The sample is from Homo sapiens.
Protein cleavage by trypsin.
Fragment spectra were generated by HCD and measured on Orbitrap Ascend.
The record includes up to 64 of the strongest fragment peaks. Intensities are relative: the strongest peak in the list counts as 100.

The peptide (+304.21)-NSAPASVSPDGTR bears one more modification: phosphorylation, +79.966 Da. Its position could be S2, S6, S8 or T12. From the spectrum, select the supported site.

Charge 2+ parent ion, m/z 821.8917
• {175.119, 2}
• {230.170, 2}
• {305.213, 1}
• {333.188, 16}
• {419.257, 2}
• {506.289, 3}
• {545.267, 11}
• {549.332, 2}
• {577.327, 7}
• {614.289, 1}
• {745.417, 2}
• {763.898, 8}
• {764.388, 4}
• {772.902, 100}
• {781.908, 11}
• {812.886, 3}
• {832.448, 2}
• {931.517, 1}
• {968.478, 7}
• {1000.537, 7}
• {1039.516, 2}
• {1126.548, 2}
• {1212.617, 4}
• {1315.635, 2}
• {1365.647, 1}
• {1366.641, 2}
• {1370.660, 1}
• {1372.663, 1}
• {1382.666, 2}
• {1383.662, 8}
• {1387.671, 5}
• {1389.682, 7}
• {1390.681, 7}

Agreement with b6 at 832.448 and b7 at 931.517 is found for S8 but not for S6. The modification must be on S8, not on T12, to fit y3 at 333.188 and y5 at 545.267. Supporting ion data: b2 at 506.289, b3 at 577.327 and b5 at 745.417. Fit: S8, not S2. site: S8 | peptide: (+304.21)-NSAPASVS(+79.97)PDGTR.

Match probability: 99%
Fragment ions:
175.119  y1
333.188  y3
545.267  y5
419.257  b1
506.289  b2
577.327  b3
745.417  b5
832.448  b6
931.517  b7
614.289  y6-H3PO4
968.478  y10-H3PO4
1039.516  y11-H3PO4
1126.548  y12-H3PO4
1000.537  b8-H3PO4
1212.617  b10-H3PO4
549.332  a3
772.902  parent-H3PO4++
812.886  parent-H2O++
305.213  intact tag